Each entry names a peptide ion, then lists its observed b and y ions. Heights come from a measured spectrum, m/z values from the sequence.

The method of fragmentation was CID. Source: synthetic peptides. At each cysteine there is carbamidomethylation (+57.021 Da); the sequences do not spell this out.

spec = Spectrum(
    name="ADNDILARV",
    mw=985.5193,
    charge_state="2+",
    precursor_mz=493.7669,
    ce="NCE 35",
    ions=[(458.309, 100, "y4"), (435.227, 79, "b8++"), (345.224, 45, "y3"), (529.225, 38, "b5"), (416.141, 29, "b4"), (274.187, 26, "y2"), (571.393, 25, "y5"), (642.309, 18, "b6"), (800.462, 15, "y7"), (400.735, 14, "y7++"), (713.346, 12, "b7"), (869.448, 12, "b8"), (686.420, 11, "y6"), (187.071, 4, "b2"), (229.658, 3, "y4++"), (301.114, 2, "b3")]
)

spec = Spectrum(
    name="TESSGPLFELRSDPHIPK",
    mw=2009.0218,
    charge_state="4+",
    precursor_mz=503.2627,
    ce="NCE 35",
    ions=[(296.184, 100, "y5++"), (593.984, 94, "y16+++"), (710.341, 69, "b13++"), (535.963, 13, "y14+++"), (231.098, 12, "b2"), (803.441, 12, "y14++"), (494.309, 10, "y4"), (564.974, 9, "y15+++"), (516.956, 8, "y13+++"), (669.862, 7, "y11++"), (596.328, 4, "y10++"), (591.361, 3, "y5"), (774.930, 3, "y13++"), (244.166, 2, "y2"), (357.250, 2, "y3"), (446.910, 2, "y11+++"), (475.264, 2, "y8++"), (484.605, 2, "y12+++"), (726.404, 2, "y12++"), (247.658, 1, "y4++"), (318.130, 1, "b3"), (609.312, 1, "b11++")]
)

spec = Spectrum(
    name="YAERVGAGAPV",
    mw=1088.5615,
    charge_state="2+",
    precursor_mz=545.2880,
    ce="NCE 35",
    ions=[(875.437, 100, "b9"), (215.139, 61, "y2"), (486.749, 13, "b10++"), (747.378, 8, "b7"), (619.320, 6, "b5"), (855.468, 5, "y9"), (438.222, 4, "b9++"), (471.256, 4, "y6"), (676.341, 4, "b6"), (520.251, 3, "b4"), (726.426, 3, "y8"), (804.400, 3, "b8"), (235.108, 2, "b2"), (286.176, 2, "y3"), (343.198, 2, "y4"), (414.235, 2, "y5"), (428.238, 2, "y9++"), (570.325, 2, "y7"), (364.150, 1, "b3")]
)

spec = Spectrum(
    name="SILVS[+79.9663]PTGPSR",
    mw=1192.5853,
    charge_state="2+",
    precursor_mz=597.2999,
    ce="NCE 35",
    ions=[(497.242, 100, "y9++"), (781.324, 47, "y7"), (880.392, 38, "y8"), (314.207, 32, "b3"), (580.274, 26, "b5"), (614.326, 21, "y6"), (413.276, 16, "b4"), (932.449, 16, "b9"), (201.123, 15, "b2"), (993.477, 13, "y9"), (416.225, 10, "y4"), (553.784, 10, "y10++"), (262.151, 9, "y2"), (391.166, 9, "y7++"), (440.700, 9, "y8++"), (359.204, 5, "y3"), (517.273, 5, "y5"), (1019.481, 3, "b10"), (175.119, 2, "y1"), (259.140, 2, "y5++"), (778.375, 2, "b7"), (835.396, 2, "b8"), (307.666, 1, "y6++")]
)